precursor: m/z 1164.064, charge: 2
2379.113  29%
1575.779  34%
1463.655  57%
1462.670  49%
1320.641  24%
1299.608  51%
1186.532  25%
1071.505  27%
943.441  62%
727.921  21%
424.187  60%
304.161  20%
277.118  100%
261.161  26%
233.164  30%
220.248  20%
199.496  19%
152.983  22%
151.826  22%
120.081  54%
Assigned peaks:
120.081  Imm-F
233.164  internal FL-CO
261.161  internal FL
277.118  b2
304.161  y2
424.187  b3
943.441  y8
1071.505  y9
1186.532  y10
1299.608  y11
1462.670  y12
1575.779  y13
Hits:
1. FEFLQSLYLDQPNEEGIER (prob. 0.99)
PTMs: none; Elemental formula: C105H155N25O35; Calculated mass: 2326.1117 Da; Explained intensity: 72%; Precursor neutral mass: 2326.113 Da

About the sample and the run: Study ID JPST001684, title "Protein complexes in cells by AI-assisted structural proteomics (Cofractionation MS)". Source organism: Bacillus subtilis subsp. subtilis str. 168. Recorded for this sample: strain: 168. Protein cleavage by trypsin. Run on Q Exactive.